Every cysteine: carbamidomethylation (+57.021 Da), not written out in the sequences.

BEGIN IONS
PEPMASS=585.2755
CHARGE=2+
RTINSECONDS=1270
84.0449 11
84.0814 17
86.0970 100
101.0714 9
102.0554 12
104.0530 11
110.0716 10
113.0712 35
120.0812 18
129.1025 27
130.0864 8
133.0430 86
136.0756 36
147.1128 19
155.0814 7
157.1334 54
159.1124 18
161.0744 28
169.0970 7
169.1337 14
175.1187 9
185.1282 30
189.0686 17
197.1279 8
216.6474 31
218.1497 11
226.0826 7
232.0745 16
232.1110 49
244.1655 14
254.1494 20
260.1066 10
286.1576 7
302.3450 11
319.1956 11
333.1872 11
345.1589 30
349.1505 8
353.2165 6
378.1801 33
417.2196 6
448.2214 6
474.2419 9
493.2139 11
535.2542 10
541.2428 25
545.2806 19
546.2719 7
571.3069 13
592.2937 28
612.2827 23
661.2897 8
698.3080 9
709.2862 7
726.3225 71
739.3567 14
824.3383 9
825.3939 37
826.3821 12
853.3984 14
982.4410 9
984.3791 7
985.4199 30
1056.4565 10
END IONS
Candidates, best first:
  LACVNAYCAK	near certain
Elemental formula: C49H80N14O15S2 | Intensity explained: 59% | Neutral mass: 1168.536 Da
Marked peaks: 84.08: immonium K-17; 86.10: immonium L/I; 129.10: y1-18; 130.09: y1-17; 133.04: immonium C(cam); 136.08: immonium Y; 147.11: y1; 157.13: a2; 185.13: b2; 218.15: y2; 232.07: int(AC); 232.11: int(CV-28); 260.11: int(CV); 345.16: b3; 349.15: int(NAY); 378.18: y3; 448.22: int(VNAY); 493.21: y8^2+; 541.24: y4; 612.28: y5; 726.32: y6; 825.39: y7; 985.42: y8; 1056.46: y9
Likely interfering peptide: GMENFGSEATK (2+), giving 189.07: b2; 319.20: y3; 592.29: y6; 739.36: y7; 853.40: y8; 982.44: y9

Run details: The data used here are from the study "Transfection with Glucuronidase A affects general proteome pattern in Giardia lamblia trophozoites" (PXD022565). Sampled organism(s): Giardia duodenalis assemblage B. Conditions of this sample: strain: WBC6; material: trophozoites; genotype: wild type (untransfected); medium: modified TYI-S-33. The proteins had been digested by trypsin. The instrument in this experiment was Q Exactive HF; ions were fragmented by HCD.